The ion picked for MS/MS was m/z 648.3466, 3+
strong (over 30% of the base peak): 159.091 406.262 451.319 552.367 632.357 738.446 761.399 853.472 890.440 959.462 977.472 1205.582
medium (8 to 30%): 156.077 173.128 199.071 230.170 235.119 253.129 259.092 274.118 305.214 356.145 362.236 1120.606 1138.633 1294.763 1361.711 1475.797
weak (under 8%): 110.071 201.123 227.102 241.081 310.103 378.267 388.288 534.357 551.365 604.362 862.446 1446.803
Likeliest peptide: [TMTpro]-TPEEESIDWTK[TMTpro], 99%
Calculated monoisotopic mass: 1942.0181 Da
Error: -0.1 ppm
Bonds covered: 9 of 10
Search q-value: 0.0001
Protein: Vesicular integral-membrane protein VIP36 (Lman2, Q9DBH5)
Measured neutral mass: 1942.018 Da
Residues the ladder does not order: P2-E3
Fragment annotation: 451.319: y1+; 552.367: y2+; 738.446: y3+; 853.472: y4+; 406.262: b1+; 632.357: b3+; 761.399: b4+; 890.440: b5+; 977.472: b6+; 1205.582: b8+; 534.357: y2-H2O+; 959.462: b6-H2O+; 378.267: a1+; 604.362: a3+; 862.446: a5+; 173.128: int(SI-CO); 201.123: int(SI); 227.102: int(PE); 241.081: int(EE-H2O); 259.092: int(EE); 356.145: int(PEE); 159.091: immonium W; 305.214: whole tag

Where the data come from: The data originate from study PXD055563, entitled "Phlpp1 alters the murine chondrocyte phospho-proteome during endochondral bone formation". The sample was obtained from Mus musculus. Sample details: material: chondrocytes; extract: total protein (unenriched); fraction: 04. Enzyme used for proteolysis: trypsin. Measurements were performed with Orbitrap Fusion Lumos as the instrument.